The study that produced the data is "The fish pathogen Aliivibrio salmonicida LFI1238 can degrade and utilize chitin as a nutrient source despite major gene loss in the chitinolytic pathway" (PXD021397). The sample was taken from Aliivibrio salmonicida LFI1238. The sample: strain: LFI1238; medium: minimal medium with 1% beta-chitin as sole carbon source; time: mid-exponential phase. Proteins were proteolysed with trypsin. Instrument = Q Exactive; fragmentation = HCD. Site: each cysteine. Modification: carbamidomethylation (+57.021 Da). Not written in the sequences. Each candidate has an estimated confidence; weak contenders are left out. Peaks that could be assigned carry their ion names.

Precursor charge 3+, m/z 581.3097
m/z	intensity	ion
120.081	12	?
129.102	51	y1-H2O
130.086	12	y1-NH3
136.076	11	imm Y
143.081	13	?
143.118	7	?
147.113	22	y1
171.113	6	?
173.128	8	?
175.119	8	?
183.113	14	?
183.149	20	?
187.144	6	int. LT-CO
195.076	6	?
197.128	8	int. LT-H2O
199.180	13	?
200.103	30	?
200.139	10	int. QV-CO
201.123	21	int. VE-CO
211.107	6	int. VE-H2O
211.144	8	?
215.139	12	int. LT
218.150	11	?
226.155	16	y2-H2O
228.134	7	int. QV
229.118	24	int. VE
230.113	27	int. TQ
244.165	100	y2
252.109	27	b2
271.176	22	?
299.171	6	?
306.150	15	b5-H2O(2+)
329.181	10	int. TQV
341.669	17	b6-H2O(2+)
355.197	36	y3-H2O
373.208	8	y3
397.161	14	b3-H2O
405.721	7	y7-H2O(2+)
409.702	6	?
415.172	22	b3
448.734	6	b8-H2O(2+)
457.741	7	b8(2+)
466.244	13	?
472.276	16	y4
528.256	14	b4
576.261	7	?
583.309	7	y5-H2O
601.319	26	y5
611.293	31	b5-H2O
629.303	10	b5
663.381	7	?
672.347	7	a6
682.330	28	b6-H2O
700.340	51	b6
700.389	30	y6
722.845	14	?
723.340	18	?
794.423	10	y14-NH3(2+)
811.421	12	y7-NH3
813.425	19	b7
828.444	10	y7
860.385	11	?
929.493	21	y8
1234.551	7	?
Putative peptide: HNYLTAITQVEVEPK
Match probability: 99%
Calculated mass: 1740.9046 Da; Error: +1.5 ppm; Cleavages seen: 13 of 14; From protein: Chemotaxis protein CheV (cheV, B6EQL0); Location: 130-144; Protein's organism: Aliivibrio salmonicida
Further peaks fit a co-eluting peptide: AAGVPLSTWHFGGDEAK, 3+, precursor 581.62. Ions: 143.081 b2; 200.103 b3; 218.150 y2; 299.171 b4; 576.261 y6; 860.385 y8; 1234.551 y11